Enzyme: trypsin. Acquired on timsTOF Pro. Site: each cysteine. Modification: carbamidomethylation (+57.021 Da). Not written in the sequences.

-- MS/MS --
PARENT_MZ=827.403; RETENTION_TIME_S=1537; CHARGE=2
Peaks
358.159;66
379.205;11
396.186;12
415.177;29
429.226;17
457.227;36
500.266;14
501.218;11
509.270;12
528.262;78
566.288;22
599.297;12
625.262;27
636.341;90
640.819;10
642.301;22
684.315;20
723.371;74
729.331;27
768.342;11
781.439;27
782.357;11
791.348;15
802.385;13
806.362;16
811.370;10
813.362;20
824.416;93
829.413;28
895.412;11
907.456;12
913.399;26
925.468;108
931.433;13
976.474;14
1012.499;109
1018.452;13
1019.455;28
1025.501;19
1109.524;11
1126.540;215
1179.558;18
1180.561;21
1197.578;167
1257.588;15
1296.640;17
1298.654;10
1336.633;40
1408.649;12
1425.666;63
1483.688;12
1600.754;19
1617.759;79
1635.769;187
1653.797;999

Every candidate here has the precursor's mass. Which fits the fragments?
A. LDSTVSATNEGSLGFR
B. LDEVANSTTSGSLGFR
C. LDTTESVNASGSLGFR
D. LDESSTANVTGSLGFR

Answer: B, LDEVANSTTSGSLGFR. Matches (b and y ions) = 3 for A, 17 for B, 5 for C and 5 for D.

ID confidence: 0.99
Ion assignments:
358.159	b3
379.205	y3
415.177	int(DEVA)
457.227	b4
500.266	a5
528.262	b5
599.297	y12^2
636.341	y6
642.301	b6
723.371	y7
729.331	b7
813.362	b8-NH3
824.416	y8
907.456	y9-H2O
925.468	y9
931.433	b9
1012.499	y10
1018.452	b10
1109.524	y11-NH3
1126.540	y11
1179.558	y12-H2O
1180.561	y12-NH3
1197.578	y12
1257.588	b13-H2O
1296.640	y13
1408.649	y14-NH3
1425.666	y14
1653.797	prec